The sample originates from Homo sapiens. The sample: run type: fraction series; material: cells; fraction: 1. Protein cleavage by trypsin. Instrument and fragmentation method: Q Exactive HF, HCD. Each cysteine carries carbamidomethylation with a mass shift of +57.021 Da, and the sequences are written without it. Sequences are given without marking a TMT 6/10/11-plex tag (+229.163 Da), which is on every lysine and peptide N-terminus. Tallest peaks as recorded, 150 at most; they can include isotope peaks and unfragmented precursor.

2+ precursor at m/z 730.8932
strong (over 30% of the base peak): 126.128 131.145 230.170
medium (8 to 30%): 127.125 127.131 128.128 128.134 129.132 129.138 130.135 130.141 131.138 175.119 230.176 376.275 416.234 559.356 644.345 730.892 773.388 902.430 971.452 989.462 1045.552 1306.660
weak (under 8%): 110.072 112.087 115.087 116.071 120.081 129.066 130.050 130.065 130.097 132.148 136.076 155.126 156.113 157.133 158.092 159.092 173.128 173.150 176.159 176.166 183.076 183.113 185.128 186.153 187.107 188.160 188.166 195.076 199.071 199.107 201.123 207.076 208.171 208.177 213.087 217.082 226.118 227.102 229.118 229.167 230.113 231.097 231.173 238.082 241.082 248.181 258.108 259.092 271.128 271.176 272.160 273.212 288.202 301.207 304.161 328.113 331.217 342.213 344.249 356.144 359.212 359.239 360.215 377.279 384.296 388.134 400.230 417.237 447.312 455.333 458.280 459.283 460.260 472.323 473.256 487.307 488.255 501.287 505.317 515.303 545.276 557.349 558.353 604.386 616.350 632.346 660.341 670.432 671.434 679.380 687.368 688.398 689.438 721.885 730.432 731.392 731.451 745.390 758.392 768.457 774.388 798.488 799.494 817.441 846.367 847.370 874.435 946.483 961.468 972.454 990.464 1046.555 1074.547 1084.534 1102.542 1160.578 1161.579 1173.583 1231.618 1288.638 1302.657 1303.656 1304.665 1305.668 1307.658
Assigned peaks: 175.119 is y1 +R | 288.202 is y2 +L | 359.239 is y3 +A | 472.323 is y4 +L | 559.356 is y5 +S | 688.398 is y6 +E | 817.441 is y7 +E | 946.483 is y8 +E | 1045.552 is y9 +V | 1160.578 is y10 +D | 301.207 is b1 +A | 416.234 is b2 +D | 515.303 is b3 +V | 644.345 is b4 +E | 773.388 is b5 +E | 902.430 is b6 +E | 989.462 is b7 +S | 1102.542 is b8 +L | 1173.583 is b9 +A | 158.092 is y1-NH3 | 271.176 is y2-NH3 | 342.213 is y3-NH3 | 971.452 is b7-H2O | 1084.534 is b8-H2O | 273.212 is a1 | 487.307 is a3 | 616.350 is a4 | 745.390 is a5 | 874.435 is a6 | 961.468 is a7 | 1074.547 is a8 | 721.885 is prec-H2O^2+ | 730.892 is prec^2+ | 157.133 is int(LA-CO) | 173.128 is int(SL-CO) | 183.113 is int(SL-H2O) | 185.128 is int(LA) | 199.071 is int(ES-H2O) | 201.123 is int(SL) | 217.082 is int(ES) | 229.118 is int(VE) | 231.097 is int(EE-CO) | 241.082 is int(EE-H2O) | 259.092 is int(EE) | 272.160 is int(SLA) | 388.134 is int(EEE) | 112.087 is Imm-R-NH3 | 230.170 is tag ion | 126.128 is tag reporter | 127.125 is tag reporter | 127.131 is tag reporter | 128.128 is tag reporter | 128.134 is tag reporter | 129.132 is tag reporter | 129.138 is tag reporter | 130.135 is tag reporter | 130.141 is tag reporter | 131.138 is tag reporter | 131.145 is tag reporter | 132.148 is tag reporter isotope | 231.173 is tag ion isotope | 417.237 is b2 isotope | 731.392 is prec^2+ isotope | 774.388 is b5 isotope | 972.454 is b7-H2O isotope | 990.464 is b7 isotope | 1046.555 is y9 isotope | 1161.579 is y10 isotope
Plausible peptides:
#1 ADVEEESLALR (confident)
Mods: only the fixed ones; Chemical formula: C59[13C]4H106N15[15N]O23; Precursor mass error: -0.2 ppm; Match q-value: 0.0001; Protein match: Proliferation marker protein Ki-67 (MKI67, P46013); Location: 2246-2256; Taxon: Homo sapiens; Precursor neutral mass: 1459.772 Da; Order not shown by the fragments: none